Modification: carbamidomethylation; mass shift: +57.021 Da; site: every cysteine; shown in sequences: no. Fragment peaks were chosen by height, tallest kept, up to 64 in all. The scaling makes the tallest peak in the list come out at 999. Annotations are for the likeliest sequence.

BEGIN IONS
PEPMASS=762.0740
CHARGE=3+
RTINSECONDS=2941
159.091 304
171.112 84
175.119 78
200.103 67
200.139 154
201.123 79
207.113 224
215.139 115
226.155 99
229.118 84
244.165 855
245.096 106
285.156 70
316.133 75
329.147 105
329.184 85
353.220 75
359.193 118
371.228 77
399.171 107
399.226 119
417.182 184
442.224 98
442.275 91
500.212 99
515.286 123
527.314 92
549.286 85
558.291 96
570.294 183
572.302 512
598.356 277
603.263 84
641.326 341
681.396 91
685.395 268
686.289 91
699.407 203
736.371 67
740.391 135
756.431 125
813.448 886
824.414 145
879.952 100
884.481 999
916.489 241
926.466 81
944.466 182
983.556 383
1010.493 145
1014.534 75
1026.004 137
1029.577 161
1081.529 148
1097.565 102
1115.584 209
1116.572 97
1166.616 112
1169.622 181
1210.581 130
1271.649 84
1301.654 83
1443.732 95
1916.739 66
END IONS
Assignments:
ion	m/z
y2	244.165
y3	359.193
y5	515.286
y6	572.302
y7	685.395
y8	756.431
y9	813.448
y10	884.481
y11	983.556
y12	1169.622
b2	200.139
b3	329.184
b6	598.356
b7	699.407
b10	1014.534
b11	1115.584
b11^2	558.291
b12	1301.654
b14^2	736.371
y2-H2O	226.155
b7-H2O	681.396
b9-NH3	926.466
b11-H2O	1097.565
b11-H2O^2	549.286
LG internal	171.112
AGA internal	200.103
VT internal	201.123
PM(ox) internal	245.096
PM(ox)A internal	316.133
GGVD internal	329.147
KEL-H2O internal	353.220
KEL internal	371.228
ELGV internal	399.226
TPM(ox)A internal	417.182
PM(ox)ATW internal	603.263
W immonium	159.091
Likeliest peptide: AKELGVTPM(ox)ATWVAGALGGVDPK, 99%
Theoretical neutral mass: 2283.1933 Da; Intensity explained: 67%; Backbone bonds with an ion: 15 of 22; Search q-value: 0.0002; Taxon: Anaerostipes caccae; Precursor neutral mass: 2283.200 Da; Residues whose order the peaks leave open: A1-K2, L4-V6, P8-A10, G19-V20, P22-K23

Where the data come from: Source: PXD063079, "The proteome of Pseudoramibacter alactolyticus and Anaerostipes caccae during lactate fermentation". The study covers Anaerostipes caccae and Pseudoramibacter alactolyticus. Conditions of this sample: material: cells; time: mid-exponential phase. Digestion enzyme: trypsin. Acquisition: HCD on Q Exactive.